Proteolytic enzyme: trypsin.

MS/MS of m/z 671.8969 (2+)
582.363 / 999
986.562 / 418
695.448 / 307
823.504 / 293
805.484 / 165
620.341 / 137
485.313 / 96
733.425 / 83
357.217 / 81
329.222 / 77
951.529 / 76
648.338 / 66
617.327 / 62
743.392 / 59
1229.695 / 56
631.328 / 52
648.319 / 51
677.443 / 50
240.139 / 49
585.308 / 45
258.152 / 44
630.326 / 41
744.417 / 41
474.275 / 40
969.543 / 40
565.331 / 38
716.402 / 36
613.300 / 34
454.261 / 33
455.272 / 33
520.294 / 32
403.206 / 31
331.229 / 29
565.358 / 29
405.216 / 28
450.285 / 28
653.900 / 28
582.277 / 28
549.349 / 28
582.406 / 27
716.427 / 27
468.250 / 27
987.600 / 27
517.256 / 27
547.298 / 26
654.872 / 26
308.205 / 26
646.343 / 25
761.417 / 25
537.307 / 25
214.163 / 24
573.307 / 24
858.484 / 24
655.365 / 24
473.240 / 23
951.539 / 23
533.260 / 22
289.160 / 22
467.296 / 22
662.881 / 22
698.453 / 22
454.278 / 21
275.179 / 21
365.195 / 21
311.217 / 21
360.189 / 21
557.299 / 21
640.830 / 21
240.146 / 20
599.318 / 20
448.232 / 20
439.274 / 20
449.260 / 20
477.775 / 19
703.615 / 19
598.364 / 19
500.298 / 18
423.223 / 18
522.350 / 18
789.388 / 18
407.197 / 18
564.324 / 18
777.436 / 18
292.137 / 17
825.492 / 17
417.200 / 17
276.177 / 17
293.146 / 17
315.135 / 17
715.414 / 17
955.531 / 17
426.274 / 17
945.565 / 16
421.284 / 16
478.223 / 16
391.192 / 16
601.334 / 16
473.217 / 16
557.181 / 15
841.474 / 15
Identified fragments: 485.313 -> y4, 582.363 -> y5, 695.448 -> y6, 823.504 -> y7, 986.562 -> y8, 1229.695 -> y11, 357.217 -> b4, 648.338 -> b6, 761.417 -> b7, 858.484 -> b8, 955.531 -> b9, 565.331 -> y5-NH3, 969.543 -> y8-NH3, 240.139 -> b3-H2O, 630.326 -> b6-H2O, 329.222 -> a4, 620.341 -> a6, 733.425 -> a7, 662.881 -> prec-H2O++, 405.216 -> int(YQL), 407.197 -> int(GSVY), 421.284 -> int(LPPL)
Rank 1: IGSVYQLPPLQK - 99%
Modified residues: none
Calculated monoisotopic mass: 1341.7656 Da
Cleavages seen: 7 of 11